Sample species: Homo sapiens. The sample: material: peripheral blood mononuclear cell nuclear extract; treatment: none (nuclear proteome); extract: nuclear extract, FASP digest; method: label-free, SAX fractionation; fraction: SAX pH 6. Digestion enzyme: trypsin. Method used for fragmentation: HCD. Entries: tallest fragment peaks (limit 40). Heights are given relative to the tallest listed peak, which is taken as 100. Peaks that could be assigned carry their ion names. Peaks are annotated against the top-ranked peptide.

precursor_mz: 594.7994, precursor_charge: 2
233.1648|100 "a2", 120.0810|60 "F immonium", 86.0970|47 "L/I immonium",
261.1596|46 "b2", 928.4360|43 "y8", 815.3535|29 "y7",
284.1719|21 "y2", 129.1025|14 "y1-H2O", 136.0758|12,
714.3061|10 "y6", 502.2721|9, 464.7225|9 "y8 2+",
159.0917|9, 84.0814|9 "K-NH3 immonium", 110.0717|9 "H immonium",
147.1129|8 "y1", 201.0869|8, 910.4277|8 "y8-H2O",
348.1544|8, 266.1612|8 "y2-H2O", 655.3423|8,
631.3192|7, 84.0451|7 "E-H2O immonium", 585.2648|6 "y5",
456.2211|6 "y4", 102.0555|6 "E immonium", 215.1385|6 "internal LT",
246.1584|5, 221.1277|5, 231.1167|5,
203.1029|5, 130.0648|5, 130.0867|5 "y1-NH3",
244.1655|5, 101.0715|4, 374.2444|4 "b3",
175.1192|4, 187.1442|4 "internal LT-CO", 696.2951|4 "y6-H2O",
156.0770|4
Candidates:
  FILTEEGDHK - 0.99
Modified residues: none
Protein: Leukocyte immunoglobulin-like receptor subfamily A member 5 (LILRA5, A6NI73)
Organism: Homo sapiens
Observed mass: 1187.584 Da
Residues the ladder does not order: F1-I2, G7-D8